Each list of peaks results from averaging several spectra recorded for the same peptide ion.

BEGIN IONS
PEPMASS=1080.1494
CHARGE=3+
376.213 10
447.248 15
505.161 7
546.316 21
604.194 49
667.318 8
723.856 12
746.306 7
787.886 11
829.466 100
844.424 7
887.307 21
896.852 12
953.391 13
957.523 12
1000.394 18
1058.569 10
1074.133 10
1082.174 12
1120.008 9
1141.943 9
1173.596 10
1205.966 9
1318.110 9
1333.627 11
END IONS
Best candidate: EANC[+57.0215]EPGEIC[+57.0215]DFELQLC[+57.0215]DTQPSVVAGATK [99%]
Modifications: carbamidomethylation on C4, carbamidomethylation on C10 and carbamidomethylation on C17
Formula: C134H212N36O51S3
Theoretical neutral mass: 3237.4264 Da
Explained intensity: 85%
Order not shown by the fragments: E1-E5, P6-E8, C10-E13, P21-V23, G26-K29
Fragment assignments: {"y4": 376.213, "y5": 447.248, "int C[+57.0215]DTQ": 505.161, "y6": 546.316, "b5": 604.194, "y13²⁺": 667.318, "y14²⁺": 723.856, "y15²⁺": 787.886, "y9": 829.466, "y16²⁺": 844.424, "b8": 887.307, "y10": 957.523, "b9": 1000.394, "y11": 1058.569, "precursor-H2O³⁺": 1074.133, "y20²⁺": 1120.008, "y12": 1173.596, "y24²⁺": 1318.110, "y13": 1333.627}

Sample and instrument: The analysed material came from Zea mays. Fragmentation was done with CID.